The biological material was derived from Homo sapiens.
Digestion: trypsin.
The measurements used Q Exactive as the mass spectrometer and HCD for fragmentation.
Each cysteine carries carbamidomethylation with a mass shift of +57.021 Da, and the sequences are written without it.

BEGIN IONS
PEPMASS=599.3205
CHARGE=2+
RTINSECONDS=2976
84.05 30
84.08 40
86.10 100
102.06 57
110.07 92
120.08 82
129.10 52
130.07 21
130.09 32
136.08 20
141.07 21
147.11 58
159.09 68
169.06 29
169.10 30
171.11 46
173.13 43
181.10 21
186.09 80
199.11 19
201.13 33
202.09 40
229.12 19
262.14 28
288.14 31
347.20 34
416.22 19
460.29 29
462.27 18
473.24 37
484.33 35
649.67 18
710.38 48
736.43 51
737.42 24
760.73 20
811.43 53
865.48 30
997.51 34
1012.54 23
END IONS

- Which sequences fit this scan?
    ANFEYIIAEK (99%)

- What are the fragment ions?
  {"immonium L/I": 86.10, "immonium F": 120.08, "b2": 186.09, "y1": 147.11, "immonium E": 102.06, "y1-H2O": 129.10, "y6": 736.43, "immonium K-NH3": 84.08, "y3": 347.20, "y1-NH3": 130.09, "immonium E-H2O": 84.05, "y7": 865.48, "b2-NH3": 169.06, "y4": 460.29, "y8": 1012.54, "immonium Y": 136.08}

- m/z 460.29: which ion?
  The ion y4 gives the peak at m/z 460.29; it corresponds to the last 4 residues (IAEK), charge 1+.

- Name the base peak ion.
  For m/z 86.10, the assignment is immonium L/I: the immonium ion of leucine or isoleucine.

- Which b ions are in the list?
  b2.

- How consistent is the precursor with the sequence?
  Calculated m/z 599.3111 implies an error of +15.6 ppm.